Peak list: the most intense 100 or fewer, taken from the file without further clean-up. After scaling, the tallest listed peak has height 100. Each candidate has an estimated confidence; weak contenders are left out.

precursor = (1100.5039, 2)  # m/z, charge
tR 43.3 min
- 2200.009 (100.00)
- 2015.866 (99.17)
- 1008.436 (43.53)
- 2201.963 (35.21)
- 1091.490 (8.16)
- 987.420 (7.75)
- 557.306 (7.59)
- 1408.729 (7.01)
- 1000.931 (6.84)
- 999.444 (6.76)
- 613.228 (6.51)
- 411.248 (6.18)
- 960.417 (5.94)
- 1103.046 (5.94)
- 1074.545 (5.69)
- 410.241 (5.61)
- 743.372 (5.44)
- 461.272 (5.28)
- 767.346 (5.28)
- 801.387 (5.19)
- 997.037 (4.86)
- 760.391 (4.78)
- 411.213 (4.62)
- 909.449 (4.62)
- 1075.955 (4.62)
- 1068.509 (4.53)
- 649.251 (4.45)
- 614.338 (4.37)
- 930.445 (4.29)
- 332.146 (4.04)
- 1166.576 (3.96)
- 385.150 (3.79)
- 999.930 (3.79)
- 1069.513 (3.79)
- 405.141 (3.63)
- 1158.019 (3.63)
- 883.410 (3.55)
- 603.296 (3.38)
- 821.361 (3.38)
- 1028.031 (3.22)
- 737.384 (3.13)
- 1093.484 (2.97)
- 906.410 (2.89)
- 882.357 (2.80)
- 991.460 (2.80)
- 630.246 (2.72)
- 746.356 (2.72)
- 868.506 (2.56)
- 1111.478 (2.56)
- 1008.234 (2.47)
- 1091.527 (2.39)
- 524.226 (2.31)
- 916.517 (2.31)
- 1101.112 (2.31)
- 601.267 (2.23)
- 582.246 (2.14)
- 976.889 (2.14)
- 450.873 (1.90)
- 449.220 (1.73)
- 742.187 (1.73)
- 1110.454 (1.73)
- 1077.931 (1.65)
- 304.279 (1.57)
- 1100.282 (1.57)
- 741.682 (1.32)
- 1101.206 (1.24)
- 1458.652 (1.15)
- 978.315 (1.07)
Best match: LAPQFGETM(+15.99)VDLDGWDFDK
Confidence in the match: 0.99
Next best: -
Precursor mass error: +4.6 ppm
Bonds covered: 10 of 18
Source protein: Zn-dependent hydrolase, glyoxalase II family (CCNA_00483, A0A0H3C6Y7)
Position in protein: 104-122
Identified fragments: 410.241 [b4], 524.226 [y4], 557.306 [b5], 614.338 [b6], 743.372 [b7], 767.346 [y6], 882.357 [y7], 991.460 [b9], 999.444 [y17-18^2+], 999.930 [y17-17^2+], 1008.436 [y17^2+], 1091.490 [precursor-18^2+], 1110.454 [y9], 2015.866 [y17]

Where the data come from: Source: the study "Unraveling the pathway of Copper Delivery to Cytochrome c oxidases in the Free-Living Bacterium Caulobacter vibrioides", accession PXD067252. The sample was obtained from Caulobacter vibrioides NA1000. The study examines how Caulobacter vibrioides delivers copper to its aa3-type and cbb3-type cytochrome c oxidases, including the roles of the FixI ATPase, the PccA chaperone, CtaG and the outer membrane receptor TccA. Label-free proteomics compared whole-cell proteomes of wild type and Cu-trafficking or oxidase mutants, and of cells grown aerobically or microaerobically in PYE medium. The digesting enzyme was trypsin. The peptides were measured on timsTOF Pro.